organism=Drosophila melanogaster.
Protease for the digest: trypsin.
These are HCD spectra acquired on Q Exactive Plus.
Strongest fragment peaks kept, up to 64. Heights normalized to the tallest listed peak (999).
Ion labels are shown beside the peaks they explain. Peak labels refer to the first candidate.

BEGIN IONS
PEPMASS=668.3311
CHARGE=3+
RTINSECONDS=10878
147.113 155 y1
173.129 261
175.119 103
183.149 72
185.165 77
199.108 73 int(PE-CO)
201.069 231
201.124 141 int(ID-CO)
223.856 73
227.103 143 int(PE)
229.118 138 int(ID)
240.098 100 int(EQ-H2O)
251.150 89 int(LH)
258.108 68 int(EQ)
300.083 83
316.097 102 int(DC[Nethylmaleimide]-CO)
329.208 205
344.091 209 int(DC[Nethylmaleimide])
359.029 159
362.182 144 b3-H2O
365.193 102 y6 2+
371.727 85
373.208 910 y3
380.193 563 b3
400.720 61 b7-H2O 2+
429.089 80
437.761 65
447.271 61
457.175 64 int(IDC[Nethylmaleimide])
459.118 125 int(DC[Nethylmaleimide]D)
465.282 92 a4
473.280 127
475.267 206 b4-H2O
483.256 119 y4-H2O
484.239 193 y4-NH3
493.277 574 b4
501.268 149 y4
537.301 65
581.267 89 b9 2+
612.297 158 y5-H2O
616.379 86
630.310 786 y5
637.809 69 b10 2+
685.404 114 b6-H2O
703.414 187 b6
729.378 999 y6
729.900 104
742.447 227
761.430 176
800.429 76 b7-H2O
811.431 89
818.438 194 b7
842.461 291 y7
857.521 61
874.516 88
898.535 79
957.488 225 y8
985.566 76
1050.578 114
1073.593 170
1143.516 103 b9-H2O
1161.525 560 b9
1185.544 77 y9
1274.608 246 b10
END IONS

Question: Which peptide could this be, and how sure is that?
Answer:
#1 ELHIPIDC[Nethylmaleimide]DLVEQPEK, firm